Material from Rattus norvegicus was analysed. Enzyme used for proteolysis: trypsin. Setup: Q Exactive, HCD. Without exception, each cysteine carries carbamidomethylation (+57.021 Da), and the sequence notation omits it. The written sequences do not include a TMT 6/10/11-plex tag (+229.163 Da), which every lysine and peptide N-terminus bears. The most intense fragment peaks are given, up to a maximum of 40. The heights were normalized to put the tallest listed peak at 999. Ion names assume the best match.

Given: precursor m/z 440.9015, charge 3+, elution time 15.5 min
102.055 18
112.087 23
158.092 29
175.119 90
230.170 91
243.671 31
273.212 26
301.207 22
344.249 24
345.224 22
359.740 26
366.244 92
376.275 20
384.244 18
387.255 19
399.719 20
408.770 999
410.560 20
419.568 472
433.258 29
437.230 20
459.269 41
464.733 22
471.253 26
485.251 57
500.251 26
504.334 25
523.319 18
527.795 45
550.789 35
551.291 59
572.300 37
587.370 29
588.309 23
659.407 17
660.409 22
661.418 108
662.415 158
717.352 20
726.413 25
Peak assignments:
ion	m/z
y1 +R	175.119
y3 +GL	345.224
y4 +N	459.269
y5 +E	588.309
y6 +E	717.352
y7(2+) +R	437.230
b1 +A	301.207
y1-NH3	158.092
b2-CH4SO	384.244
a1	273.212
precursor-CH4SO(3+)	419.568
imm E	102.055
imm R-NH3	112.087
intact tag	230.170
Proposed peptide: AM[Oxidation]REENGLR [0.90]
Chemical formula: C50[13C]4H94N17[15N]O18S | Monoisotopic mass: 1319.6819 Da | Backbone bonds with an ion: 7 of 8 | From protein: Glutamine synthetase (Glul, P09606) | Species: Rattus norvegicus | Stretches of unproven order: G7-L8